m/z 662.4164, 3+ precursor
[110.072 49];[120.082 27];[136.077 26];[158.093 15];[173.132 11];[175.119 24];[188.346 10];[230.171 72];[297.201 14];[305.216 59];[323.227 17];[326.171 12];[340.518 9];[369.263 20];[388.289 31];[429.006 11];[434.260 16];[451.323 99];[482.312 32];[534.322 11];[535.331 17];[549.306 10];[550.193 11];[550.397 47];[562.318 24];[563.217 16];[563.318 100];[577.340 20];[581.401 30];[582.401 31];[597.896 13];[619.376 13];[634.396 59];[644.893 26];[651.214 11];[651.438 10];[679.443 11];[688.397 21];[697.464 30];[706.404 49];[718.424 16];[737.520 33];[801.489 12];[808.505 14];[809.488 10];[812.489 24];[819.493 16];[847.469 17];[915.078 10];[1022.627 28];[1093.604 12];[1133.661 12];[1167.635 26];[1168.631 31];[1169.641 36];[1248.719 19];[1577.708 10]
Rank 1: (tmtpro)-K(tmtpro)PEPLDFVK(tmtpro) (99%)
Calculated monoisotopic mass: 1984.2179 Da
Precursor error: +4.8 ppm
Intensity explained: 34%
Cleavages seen: 6 of 8
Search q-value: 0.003
What each peak is: imm(F) at 120.082, tag ion at 305.216, internal PLD at 326.171, b1++ at 369.263, y1 at 451.323, b3++ at 482.312, y2 at 550.397, b6++ at 644.893, y3 at 697.464, b7++ at 718.424, b1 at 737.520, y4 at 812.489, y6 at 1022.627, y7-H2O at 1133.661, y8 at 1248.719

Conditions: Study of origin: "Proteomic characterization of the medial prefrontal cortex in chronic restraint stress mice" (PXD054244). This one is from Mus musculus. Sample conditions: material: medial prefrontal cortex. The peptides come from proteins digested with trypsin. The instrument in this experiment was Orbitrap Fusion Lumos.